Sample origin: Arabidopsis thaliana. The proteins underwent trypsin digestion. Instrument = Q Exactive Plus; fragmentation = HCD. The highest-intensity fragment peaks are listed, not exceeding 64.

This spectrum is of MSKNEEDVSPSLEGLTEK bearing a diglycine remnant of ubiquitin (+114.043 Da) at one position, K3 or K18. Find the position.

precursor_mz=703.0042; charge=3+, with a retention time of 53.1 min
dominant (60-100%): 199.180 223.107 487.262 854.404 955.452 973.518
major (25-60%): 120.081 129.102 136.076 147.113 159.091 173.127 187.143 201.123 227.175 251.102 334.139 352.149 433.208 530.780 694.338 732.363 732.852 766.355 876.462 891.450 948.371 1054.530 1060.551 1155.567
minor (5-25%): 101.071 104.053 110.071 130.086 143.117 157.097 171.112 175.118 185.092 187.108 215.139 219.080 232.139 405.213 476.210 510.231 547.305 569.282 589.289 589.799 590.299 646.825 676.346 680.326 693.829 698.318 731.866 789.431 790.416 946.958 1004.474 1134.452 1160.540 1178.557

The observation of y1 at 147.113, y9^2 at 487.262 and y9 at 973.518 is consistent with K3 and inconsistent with K18. The modification is assigned to K3: MSK(+114.04)NEEDVSPSLEGLTEK.

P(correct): 90%
Identified fragments:
y1 147.113
y5 547.305
y6 676.346
y7 789.431
y8 876.462
y9 973.518
y9^2 487.262
y10 1060.551
y10^2 530.780
b2 219.080
b7 948.371
b9 1134.452
y1-H2O 129.102
y1-NH3 130.086
y13-NH3^2 693.829
immonium M 104.053
Further peaks fit a co-eluting peptide: SYTVTGVEM(+15.99)FQK, charge 2, m/z 703.34; its peaks: b2 251.102, b3 352.149, y5 698.318, y7 854.404, y8 955.452, y10 1155.567